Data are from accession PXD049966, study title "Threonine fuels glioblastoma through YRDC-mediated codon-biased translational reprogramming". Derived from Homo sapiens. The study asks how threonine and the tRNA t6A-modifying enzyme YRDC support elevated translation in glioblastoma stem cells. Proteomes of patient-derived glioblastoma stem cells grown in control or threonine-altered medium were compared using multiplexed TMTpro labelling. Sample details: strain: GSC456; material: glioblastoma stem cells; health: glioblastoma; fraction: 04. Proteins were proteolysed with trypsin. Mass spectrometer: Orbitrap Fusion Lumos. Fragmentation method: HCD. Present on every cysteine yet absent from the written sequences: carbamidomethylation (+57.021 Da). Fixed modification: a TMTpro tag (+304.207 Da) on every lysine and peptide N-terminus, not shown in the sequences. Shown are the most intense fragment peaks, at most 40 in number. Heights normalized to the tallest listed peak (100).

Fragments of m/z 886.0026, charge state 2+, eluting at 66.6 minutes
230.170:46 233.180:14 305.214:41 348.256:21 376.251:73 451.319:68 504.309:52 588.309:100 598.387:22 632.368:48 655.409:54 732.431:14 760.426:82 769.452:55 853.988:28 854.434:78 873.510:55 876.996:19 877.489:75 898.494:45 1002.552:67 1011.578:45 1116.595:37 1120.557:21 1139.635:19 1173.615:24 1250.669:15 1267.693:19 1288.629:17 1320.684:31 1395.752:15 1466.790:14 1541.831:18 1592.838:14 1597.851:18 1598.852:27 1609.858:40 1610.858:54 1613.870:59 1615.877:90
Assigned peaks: 760.426 b4 | 877.489 p-NH3++ | 376.251 b1 | 451.319 y1 | 1002.552 b6 | 769.452 y4 | 873.510 b5 | 655.409 y3 | 504.309 b2 | 632.368 b3 | 898.494 y5 | 1011.578 y6 | 305.214 cleaved tag | 1116.595 b7 | 1320.684 b9 | 1173.615 b8 | 598.387 y2 | 348.256 a1 | 1267.693 y8 | 1139.635 y7 | 876.996 p-H2O++ | 1250.669 y8-NH3 | 1395.752 y9 | 732.431 a4
Peptide candidates:
- AQQQLENGFK [0.99]
Modifications: only the fixed ones
Elemental formula: C66[13C]14H129N17[15N]4O23
Calculated mass: 1769.9921 Da
Error: -0.8 ppm
Share of listed intensity explained: 61%
Bond coverage: 9 of 9
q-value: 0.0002
Protein: Cdc42-interacting protein 4 (TRIP10, Q15642)
Location: 123-132
Observed mass: 1769.991 Da